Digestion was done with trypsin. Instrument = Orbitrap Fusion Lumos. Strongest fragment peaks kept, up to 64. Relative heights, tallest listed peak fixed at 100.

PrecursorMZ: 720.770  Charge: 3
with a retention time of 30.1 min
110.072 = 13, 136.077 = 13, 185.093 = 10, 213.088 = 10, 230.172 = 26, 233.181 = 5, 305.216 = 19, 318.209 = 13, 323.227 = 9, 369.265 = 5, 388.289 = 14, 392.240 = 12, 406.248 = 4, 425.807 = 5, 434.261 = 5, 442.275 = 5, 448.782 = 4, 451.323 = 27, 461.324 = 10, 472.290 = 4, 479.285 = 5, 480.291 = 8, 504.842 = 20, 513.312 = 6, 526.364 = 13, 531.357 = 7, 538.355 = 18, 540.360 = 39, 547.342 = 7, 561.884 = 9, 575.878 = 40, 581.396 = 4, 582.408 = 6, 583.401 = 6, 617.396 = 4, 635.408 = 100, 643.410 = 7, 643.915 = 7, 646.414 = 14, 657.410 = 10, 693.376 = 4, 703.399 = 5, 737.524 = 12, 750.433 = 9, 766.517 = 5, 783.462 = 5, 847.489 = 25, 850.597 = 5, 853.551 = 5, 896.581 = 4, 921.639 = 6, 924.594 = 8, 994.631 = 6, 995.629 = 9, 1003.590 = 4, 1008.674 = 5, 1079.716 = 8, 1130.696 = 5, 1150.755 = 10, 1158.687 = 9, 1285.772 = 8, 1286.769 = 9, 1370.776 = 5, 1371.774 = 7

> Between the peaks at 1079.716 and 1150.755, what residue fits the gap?
With a residue mass of 71.037, alanine (A) matches the gap of 71.039.

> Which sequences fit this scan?
[+304.2071]-K[+304.2071]LASAAYPDPSK[+304.2071]
P(correct): 0.99
Lower-ranked matches: -

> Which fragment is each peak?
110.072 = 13 ?, 136.077 = 13 Imm-Y, 185.093 = 10 int. PS, 213.088 = 10 int. PD, 230.172 = 26 ?, 233.181 = 5 ?, 305.216 = 19 cleaved tag, 318.209 = 13 y3++, 323.227 = 9 ?, 369.265 = 5 b1++, 388.289 = 14 ?, 392.240 = 12 ?, 406.248 = 4 ?, 425.807 = 5 b2++, 434.261 = 5 ?, 442.275 = 5 ?, 448.782 = 4 ?, 451.323 = 27 y1, 461.324 = 10 b3++, 472.290 = 4 ?, 479.285 = 5 ?, 480.291 = 8 ?, 504.842 = 20 b4++, 513.312 = 6 ?, 526.364 = 13 ?, 531.357 = 7 b5-H2O++, 538.355 = 18 y2, 540.360 = 39 b5++, 547.342 = 7 ?, 561.884 = 9 ?, 575.878 = 40 b6++, 581.396 = 4 ?, 582.408 = 6 ?, 583.401 = 6 ?, 617.396 = 4 y3-H2O, 635.408 = 100 y3, 643.410 = 7 ?, 643.915 = 7 ?, 646.414 = 14 ?, 657.410 = 10 b7++, 693.376 = 4 ?, 703.399 = 5 ?, 737.524 = 12 b1, 750.433 = 9 y4, 766.517 = 5 ?, 783.462 = 5 ?, 847.489 = 25 y5, 850.597 = 5 b2, 853.551 = 5 ?, 896.581 = 4 ?, 921.639 = 6 b3, 924.594 = 8 ?, 994.631 = 6 ?, 995.629 = 9 ?, 1003.590 = 4 ?, 1008.674 = 5 b4, 1079.716 = 8 b5, 1130.696 = 5 ?, 1150.755 = 10 b6, 1158.687 = 9 ?, 1285.772 = 8 ?, 1286.769 = 9 ?, 1370.776 = 5 ?, 1371.774 = 7 ?

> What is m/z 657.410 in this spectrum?
The ion observed at m/z 657.410 is b7++. It represents the first 7 residues (KLASAAY), charge 2+.